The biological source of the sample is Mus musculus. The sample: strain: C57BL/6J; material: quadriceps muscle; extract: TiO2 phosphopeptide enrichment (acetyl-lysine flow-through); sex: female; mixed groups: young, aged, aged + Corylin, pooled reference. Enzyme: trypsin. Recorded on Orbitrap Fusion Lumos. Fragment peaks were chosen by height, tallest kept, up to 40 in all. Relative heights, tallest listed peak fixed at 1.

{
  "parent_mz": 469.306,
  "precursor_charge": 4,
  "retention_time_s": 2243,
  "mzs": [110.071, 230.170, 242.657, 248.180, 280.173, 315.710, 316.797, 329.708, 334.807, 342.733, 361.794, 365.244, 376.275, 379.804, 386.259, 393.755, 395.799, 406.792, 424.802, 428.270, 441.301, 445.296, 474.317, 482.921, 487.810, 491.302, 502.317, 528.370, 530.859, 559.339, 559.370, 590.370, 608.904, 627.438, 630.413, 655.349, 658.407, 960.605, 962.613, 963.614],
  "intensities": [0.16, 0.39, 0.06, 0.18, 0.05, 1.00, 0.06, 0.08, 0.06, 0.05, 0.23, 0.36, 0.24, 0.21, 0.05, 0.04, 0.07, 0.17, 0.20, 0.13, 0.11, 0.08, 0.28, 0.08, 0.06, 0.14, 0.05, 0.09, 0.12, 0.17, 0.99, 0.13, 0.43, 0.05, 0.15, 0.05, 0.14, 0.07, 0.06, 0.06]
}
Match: SK[+229.1629]GGVVGIK[+229.1629]VDK[+229.1629]
Confidence: 0.99
Modifications: a TMT 6/10/11-plex tag on K2, a TMT 6/10/11-plex tag on K9 and a TMT 6/10/11-plex tag on K12
Chemical formula: C76[13C]12H155N18[15N]3O22
Residues whose order the peaks leave open: S1-K2
Peak labels: 376.275 is y1, 491.302 is y2, 590.370 is y3, 474.317 is y4^2, 530.859 is y5^2, 559.370 is y6^2, 608.904 is y7^2, 445.296 is b2, 502.317 is b3, 559.339 is b4, 280.173 is b4^2, 658.407 is b5, 329.708 is b5^2, 428.270 is b2-NH3, 242.657 is b3-H2O^2, 630.413 is a5, 528.370 is internal-GIK[+229.1629], 627.438 is internal-VGIK[+229.1629], 230.170 is whole tag